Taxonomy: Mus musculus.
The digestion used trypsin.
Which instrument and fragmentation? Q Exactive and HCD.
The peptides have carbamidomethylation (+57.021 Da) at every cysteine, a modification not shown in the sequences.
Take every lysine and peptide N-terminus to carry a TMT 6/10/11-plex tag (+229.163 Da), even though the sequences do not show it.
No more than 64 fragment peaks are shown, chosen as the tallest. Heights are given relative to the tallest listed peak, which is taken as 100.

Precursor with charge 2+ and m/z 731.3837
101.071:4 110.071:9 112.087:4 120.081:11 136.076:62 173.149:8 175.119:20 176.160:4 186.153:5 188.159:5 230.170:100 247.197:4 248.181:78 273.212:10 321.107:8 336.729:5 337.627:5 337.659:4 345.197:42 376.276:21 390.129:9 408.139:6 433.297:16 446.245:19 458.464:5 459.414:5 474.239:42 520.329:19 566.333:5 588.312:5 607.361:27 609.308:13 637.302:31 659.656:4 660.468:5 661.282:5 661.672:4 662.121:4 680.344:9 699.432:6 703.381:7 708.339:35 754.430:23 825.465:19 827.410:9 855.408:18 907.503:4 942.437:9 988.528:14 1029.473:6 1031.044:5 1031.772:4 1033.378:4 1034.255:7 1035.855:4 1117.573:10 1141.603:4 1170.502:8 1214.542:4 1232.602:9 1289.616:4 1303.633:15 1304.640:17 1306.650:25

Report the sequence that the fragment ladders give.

The precursor is at m/z 731.3837, its charge is 2+, and its neutral mass is 1460.753 Da.

y series, read from the C-terminus, starting from water plus a proton (19.018):
y1 376.276: +357.258 = K(+229.16)
y2 433.297: +57.021 = G
y3 520.329: +87.032 = S
y4 607.361: +87.032 = S
y5 754.430: +147.069 = F
y6 825.465: +71.035 = A
y7 988.528: +163.063 = Y
y8 1117.573: +129.045 = E
Going from the last y ion to the whole peptide (MH+): 344.19 = D with the terminal +229.16

Start at 1.007 (a proton) and follow the b series from the N-terminus:
b1 345.197: +344.190 = D with the terminal +229.16
b2 474.239: +129.042 = E
b3 637.302: +163.063 = Y
b4 708.339: +71.037 = A
b5 855.408: +147.069 = F
b6 942.437: +87.029 = S
b7 1029.473: +87.036 = S
From the last b ion up to MH+ less water: 414.28 = a gap that could be G + K(+229.16)

The matched peptide is DEYAFSSGK, calculated mass 1460.755 Da.

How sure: firm
What each peak is: 230.170 -> tag ion, 136.076 -> Y immonium, 474.239 -> b2, 345.197 -> b1, 708.339 -> b4, 637.302 -> b3, 607.361 -> y4, 754.430 -> y5, 376.276 -> y1, 446.245 -> a2, 825.465 -> y6, 520.329 -> y3, 855.408 -> b5, 433.297 -> y2, 988.528 -> y7, 609.308 -> a3, 120.081 -> F immonium, 1117.573 -> y8, 942.437 -> b6, 827.410 -> a5, 680.344 -> a4, 1029.473 -> b7